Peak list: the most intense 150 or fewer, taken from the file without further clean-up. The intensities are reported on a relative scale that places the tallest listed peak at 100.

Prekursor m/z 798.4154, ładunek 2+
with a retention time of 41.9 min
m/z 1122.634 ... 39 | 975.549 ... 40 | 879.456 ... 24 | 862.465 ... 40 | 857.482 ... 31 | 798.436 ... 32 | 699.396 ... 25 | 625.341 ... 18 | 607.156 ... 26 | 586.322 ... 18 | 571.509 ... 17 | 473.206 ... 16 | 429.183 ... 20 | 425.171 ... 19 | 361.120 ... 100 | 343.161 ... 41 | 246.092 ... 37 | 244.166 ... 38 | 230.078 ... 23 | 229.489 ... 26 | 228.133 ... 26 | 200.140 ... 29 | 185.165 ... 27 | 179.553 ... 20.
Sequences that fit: {"MNDLFLYIDNIPK": "99%"}
Formula: C74H114N16O21S
Precursor mass error: +6.1 ppm
Matched intensity: 62%
Bond coverage: 8 of 12
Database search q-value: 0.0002
Precursor neutral mass: 1594.816 Da
Termini: one end was not made by the enzyme
Marked peaks:
361.120	b3+
343.161	int. NDL
862.465	y7+
975.549	y8+
1122.634	y9+
244.166	y2+
246.092	b2+
200.140	int. NI-CO
228.133	int. NI
699.396	y6+
230.078	int. ND
586.322	y5+

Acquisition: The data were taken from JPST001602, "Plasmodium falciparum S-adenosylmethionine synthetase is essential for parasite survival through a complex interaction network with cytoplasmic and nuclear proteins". Proteins were digested with trypsin. Fragmentation mode: HCD.